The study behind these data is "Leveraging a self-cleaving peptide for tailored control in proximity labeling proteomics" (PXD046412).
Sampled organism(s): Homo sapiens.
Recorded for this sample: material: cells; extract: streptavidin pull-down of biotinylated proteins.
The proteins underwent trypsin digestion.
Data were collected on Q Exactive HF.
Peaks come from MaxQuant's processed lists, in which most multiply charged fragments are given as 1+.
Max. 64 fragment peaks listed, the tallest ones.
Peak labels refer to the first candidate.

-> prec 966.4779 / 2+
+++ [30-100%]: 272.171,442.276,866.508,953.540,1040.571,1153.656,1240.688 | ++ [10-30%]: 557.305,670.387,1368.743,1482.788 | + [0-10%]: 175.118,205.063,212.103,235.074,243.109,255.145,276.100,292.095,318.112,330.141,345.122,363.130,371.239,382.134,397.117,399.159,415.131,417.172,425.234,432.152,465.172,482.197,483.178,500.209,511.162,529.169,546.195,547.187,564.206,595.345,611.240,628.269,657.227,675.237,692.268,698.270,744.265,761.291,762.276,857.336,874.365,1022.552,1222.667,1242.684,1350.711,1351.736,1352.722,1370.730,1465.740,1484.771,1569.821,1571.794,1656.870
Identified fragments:
175.118: y1
272.171: y2
371.239: y3
442.276: y4
557.305: y5
670.387: y6
866.508: y8
953.540: y9
1040.571: y10
1153.656: y11
1240.688: y12
1368.743: y13
1482.788: y14
1569.821: y15
276.100: b3
363.130: b4
564.206: b6
692.268: b7
255.145: y2-NH3
1022.552: y10-H2O
1222.667: y12-H2O
212.103: b3-CH4SO
345.122: b4-H2O
432.152: b5-H2O
500.209: b6-CH4SO
546.195: b6-H2O
628.269: b7-CH4SO
675.237: b7-NH3
761.291: b8-H2O
762.276: b8-NH3
874.365: b9-H2O
205.063: int GM(+15.99)
235.074: int M(+15.99)S
243.109: int NQ
292.095: int GM(+15.99)S
330.141: int SNQ
417.172: int SSNQ
595.345: int PVLDAV
Peptide: AGM(+15.99)SSNQSISSPVLDAVPR, probability 99%
Mass error: -0.3 ppm
Cleavages seen: 15 of 18
Protein match: Serine/arginine repetitive matrix protein 2 (SRRM2, Q9UQ35)
Observed mass: 1930.941 Da